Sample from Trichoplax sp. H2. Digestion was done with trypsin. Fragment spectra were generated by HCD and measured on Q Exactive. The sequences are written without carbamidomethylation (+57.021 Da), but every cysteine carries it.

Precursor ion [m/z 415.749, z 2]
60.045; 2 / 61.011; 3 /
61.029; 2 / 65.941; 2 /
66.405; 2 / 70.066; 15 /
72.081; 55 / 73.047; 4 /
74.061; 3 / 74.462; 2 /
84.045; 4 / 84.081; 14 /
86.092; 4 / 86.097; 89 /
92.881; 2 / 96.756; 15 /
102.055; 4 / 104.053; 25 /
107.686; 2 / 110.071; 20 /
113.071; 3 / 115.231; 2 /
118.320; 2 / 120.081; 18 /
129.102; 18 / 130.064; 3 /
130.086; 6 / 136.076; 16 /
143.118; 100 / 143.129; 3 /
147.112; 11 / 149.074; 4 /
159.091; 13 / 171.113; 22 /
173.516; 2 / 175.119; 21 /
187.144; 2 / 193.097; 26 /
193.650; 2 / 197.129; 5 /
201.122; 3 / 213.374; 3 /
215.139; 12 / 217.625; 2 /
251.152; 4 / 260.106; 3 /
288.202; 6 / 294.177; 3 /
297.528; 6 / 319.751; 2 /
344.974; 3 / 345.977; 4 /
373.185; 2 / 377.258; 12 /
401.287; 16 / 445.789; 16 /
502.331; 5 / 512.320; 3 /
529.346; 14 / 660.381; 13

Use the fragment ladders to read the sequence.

Precursor m/z 415.749, charge 2+, neutral mass 829.483 Da.

y-ion series, C-terminus onward, starting at 19.018 (water plus a proton):
y1 175.119: +156.101 = R
y2 288.202: +113.083 = L/I
y3 401.287: +113.085 = L/I
y4 529.346: +128.059 = Q
y5 660.381: +131.035 = M
Delta mass, final y ion to intact peptide (MH+): 170.11 = a gap that may be A + V, or G + L/I (this step gives no order)

From these steps alone: [170.11 Da]MQLLR. Mass does not tell L from I, so L stands for either.

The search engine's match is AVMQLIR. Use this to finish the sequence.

170.11: AV, 170.106 by calculation
Calculated mass 829.484 Da; observed 829.483 Da.

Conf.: near certain
Fragment ions:
175.119  y1 +R
288.202  y2 +I
401.287  y3 +L
529.346  y4 +Q
660.381  y5 +M
171.113  b2 +AV
512.320  y4-NH3
143.118  a2
260.106  MQ internal
72.081  imm(V)
84.045  imm(Q-NH3)
86.097  imm(L/I)
104.053  imm(M)